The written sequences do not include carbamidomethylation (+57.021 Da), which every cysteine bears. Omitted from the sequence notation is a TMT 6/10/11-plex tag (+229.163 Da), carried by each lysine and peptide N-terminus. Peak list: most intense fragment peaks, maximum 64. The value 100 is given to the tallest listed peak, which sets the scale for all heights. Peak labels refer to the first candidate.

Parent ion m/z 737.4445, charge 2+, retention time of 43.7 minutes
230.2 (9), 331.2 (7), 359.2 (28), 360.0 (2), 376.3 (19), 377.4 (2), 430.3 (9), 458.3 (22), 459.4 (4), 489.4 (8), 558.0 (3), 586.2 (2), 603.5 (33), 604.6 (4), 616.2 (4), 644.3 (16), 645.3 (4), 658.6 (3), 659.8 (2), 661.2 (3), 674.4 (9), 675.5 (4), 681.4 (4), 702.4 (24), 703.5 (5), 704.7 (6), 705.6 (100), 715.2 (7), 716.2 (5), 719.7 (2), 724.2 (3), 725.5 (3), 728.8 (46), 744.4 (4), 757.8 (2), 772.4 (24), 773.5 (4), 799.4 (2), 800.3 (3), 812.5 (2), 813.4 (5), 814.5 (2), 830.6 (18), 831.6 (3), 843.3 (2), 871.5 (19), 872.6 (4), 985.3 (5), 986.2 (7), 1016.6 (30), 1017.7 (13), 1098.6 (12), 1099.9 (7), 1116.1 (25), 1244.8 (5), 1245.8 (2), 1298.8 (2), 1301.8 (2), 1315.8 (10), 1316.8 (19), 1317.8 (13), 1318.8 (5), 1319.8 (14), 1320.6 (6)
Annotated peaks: 331.2 -> a(1); 359.2 -> b(1); 360.0 -> b(1) 13C; 376.3 -> y(1); 377.4 -> y(1) 13C; 430.3 -> a(2); 458.3 -> b(2); 459.4 -> b(2) 13C; 489.4 -> y(2); 603.5 -> y(3); 604.6 -> y(3) 13C; 644.3 -> b(3); 645.3 -> b(3) 13C; 702.4 -> y(4); 703.5 -> y(4) 13C; 728.8 -> prec-H2O++; 744.4 -> a(4); 772.4 -> b(4); 773.5 -> b(4) 13C; 813.4 -> y(5)-NH3; 814.5 -> y(5)-NH3 13C; 830.6 -> y(5); 831.6 -> y(5) 13C; 871.5 -> b(5); 872.6 -> b(5) 13C; 1016.6 -> y(6); 1017.7 -> y(6) 13C; 1098.6 -> b(7)
Candidate peptides:
* EVWQVNLK [confident, 99%]
Modified residues: only the fixed ones
Molecular formula: C63[13C]8H114N14[15N]2O17
Monoisotopic mass: 1472.8757 Da
Precursor mass error: -0.8 ppm
Matched intensity: 55%
Cleavages seen: 7 of 7
Protein match: Insulin receptor substrate 2 (IRS2, Q9Y4H2)
Location: 196-203
Organism: Homo sapiens
Stretches of unproven order: none

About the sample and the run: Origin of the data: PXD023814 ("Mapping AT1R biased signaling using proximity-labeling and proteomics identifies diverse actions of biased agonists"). The specimen is from Homo sapiens. Sample details: material: cells (streptavidin-enriched proximity-labeled proteins); genotype: doxycycline-inducible AT1R-APEX overexpression; extract: biotin-streptavidin enrichment; method: TMT multiplexed labeling, Orbitrap. The proteins were cleaved with trypsin. Precursors were fragmented using CID. Low-resolution MS/MS; allow 0.5 m/z on fragment masses.